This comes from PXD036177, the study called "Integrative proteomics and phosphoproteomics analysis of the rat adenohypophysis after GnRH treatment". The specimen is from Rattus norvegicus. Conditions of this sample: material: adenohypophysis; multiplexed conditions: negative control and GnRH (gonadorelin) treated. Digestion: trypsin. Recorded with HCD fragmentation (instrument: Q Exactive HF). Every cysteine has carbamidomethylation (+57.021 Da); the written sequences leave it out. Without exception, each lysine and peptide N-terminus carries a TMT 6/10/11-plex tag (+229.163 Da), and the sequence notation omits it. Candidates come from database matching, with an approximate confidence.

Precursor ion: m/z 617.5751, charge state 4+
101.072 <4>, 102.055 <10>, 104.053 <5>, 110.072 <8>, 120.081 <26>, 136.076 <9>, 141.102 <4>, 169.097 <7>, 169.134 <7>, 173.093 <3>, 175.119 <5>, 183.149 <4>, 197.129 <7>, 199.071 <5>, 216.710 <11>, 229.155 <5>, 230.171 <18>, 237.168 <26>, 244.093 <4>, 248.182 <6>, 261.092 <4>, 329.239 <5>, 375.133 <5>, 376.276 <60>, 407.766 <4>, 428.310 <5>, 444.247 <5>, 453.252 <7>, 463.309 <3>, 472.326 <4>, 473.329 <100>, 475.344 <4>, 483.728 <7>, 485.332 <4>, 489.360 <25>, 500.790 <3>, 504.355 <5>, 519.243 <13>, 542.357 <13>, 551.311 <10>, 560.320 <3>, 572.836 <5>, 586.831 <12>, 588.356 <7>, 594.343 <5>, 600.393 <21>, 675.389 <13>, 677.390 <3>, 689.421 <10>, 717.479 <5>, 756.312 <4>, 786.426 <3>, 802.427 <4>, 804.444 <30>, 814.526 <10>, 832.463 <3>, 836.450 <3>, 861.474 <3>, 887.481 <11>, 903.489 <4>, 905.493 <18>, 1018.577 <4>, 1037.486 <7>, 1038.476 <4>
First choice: VVGGFDTLTAMENVESDPK - 0.99
Mods: only the fixed ones | Chemical formula: C102[13C]8H177N23[15N]2O36S | Monoisotopic mass: 2466.2718 Da | Precursor mass error: -0.2 ppm | Explained intensity: 59% | Bonds covered: 12 of 18 | From protein: RING-type E3 ubiquitin-protein ligase PPIL2 (Ppil2, A6JSN3) | Protein positions: 400-418
Peaks accounted for:
m/z 473.329: y2
m/z 376.276: y1
m/z 804.444: b6
m/z 120.081: imm. F
m/z 237.168: y2++
m/z 230.171: cleaved tag
m/z 905.493: b7
m/z 675.389: y4
m/z 542.357: b4
m/z 887.481: b7-H2O
m/z 689.421: b5
m/z 102.055: imm. E
m/z 588.356: y3
m/z 329.239: b1
m/z 428.310: b2
m/z 375.133: int(MEN)
m/z 104.053: imm. M
m/z 261.092: int(ME)
m/z 1018.577: b8
m/z 244.093: int(EN)
m/z 485.332: b3
m/z 173.093: int(TA)